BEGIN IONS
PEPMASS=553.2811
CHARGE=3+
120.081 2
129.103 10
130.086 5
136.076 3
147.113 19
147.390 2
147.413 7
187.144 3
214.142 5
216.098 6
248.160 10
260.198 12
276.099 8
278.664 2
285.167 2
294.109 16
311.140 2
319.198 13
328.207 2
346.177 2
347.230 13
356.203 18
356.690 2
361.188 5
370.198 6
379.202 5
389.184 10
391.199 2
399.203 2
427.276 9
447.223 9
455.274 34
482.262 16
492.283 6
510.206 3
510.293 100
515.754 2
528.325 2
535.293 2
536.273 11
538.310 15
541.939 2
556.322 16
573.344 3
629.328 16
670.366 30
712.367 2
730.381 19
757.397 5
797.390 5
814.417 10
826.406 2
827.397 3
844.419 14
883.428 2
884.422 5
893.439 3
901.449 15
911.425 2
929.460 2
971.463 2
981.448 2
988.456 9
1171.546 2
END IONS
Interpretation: RQAVTNSGNTFYATK
Estimated confidence: near certain
Mods: none
Monoisotopic mass: 1656.8220 Da
Precursor error: -0.3 ppm
Matched intensity: 58%
Bonds covered: 13 of 14
Measured neutral mass: 1656.821 Da
Peak annotations:
y1: 147.113
y2: 248.160
y3: 319.198
y4: 482.262
y5: 629.328
y6: 730.381
y7: 844.419
y8: 901.449
b2: 285.167
b3: 356.203
b4: 455.274
b5: 556.322
b5^2+: 278.664
b6: 670.366
b7: 757.397
b7^2+: 379.202
b8: 814.417
y1-18: 129.103
y1-17: 130.086
y6-18: 712.367
y6-18^2+: 356.690
y7-18: 826.406
y7-17: 827.397
y8-18: 883.428
y8-17: 884.422
b5-18: 538.310
b7-18^2+: 370.198
b8-17: 797.390
b8-17^2+: 399.203
b9-17: 911.425
a3: 328.207
a4: 427.276
a5: 528.325
TN internal: 216.098
FY internal: 311.140
immonium F: 120.081
immonium Y: 136.076

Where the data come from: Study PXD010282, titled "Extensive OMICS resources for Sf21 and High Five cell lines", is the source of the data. The study covers Spodoptera frugiperda and Trichoplusia ni. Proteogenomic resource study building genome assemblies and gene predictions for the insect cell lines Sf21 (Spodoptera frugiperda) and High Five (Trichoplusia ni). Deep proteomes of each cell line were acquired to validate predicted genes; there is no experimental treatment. The sample: strain: High Five; material: cells; extract: tryptic peptides, high pH reversed-phase prefractionated; method: MaxQuant Andromeda peak list, HCD FTMS. Proteins were digested with trypsin. Processing: isotope clusters collapsed and converted to charge 1; other peaks left as measured.